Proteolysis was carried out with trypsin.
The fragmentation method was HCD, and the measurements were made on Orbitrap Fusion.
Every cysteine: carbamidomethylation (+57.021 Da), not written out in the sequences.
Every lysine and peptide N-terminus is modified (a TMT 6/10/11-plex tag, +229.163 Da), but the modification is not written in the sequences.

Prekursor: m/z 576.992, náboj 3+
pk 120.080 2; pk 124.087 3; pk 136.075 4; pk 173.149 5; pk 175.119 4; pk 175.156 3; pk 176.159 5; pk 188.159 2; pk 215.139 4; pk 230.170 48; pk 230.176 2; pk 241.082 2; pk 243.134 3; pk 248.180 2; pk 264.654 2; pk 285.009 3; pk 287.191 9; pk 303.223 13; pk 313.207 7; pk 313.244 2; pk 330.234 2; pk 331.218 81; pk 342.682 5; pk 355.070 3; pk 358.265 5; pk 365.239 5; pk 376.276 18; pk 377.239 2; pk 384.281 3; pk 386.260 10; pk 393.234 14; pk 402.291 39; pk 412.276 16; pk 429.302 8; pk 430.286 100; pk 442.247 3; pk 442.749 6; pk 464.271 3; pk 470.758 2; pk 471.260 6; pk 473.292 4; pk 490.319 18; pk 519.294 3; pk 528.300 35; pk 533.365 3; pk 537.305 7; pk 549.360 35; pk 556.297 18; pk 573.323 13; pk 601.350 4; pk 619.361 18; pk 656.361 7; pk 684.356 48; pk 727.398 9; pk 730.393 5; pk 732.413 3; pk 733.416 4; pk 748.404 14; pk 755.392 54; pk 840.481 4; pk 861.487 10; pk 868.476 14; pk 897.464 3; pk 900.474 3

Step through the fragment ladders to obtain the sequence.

The precursor sits at m/z 576.992 with charge 3+, so the neutral mass is 1727.954 Da.

Reading the y ions from the C-terminus, with water plus a proton (19.018) as the start:
y1 376.276: +357.258 = K(+229.16)
y2 490.319: +114.043 = N
y3 619.361: +129.042 = E
y4 748.404: +129.043 = E
y5 861.487: +113.083 = L/I
Delta (MH+ - last y): 867.47 = a gap, left open

In the b series, reading runs from the N-terminus and begins at a proton (1.007):
b1 393.234: +392.227 = Y with the terminal +229.16
b2 556.297: +163.063 = Y
b3 684.356: +128.059 = Q
b4 755.392: +71.036 = A
b5 868.476: +113.084 = L/I

The match is the peptide YYQAILEENK. Its calculated mass is 1727.950 Da. The steps do not tell L from I, so the letters chosen there are not shown by the ladders.

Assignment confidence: 0.99
Peak labels:
- y1, 376.276
- y2, 490.319
- y3, 619.361
- y4, 748.404
- y5, 861.487
- b1, 393.234
- b2, 556.297
- b3, 684.356
- b4, 755.392
- b5, 868.476
- y1-H2O, 358.265
- y2-NH3, 473.292
- y3-H2O, 601.350
- y4-H2O, 730.393
- a1, 365.239
- a2, 528.300
- a3, 656.361
- a4, 727.398
- a5, 840.481
- Imm-Y, 136.075
- tag ion, 230.170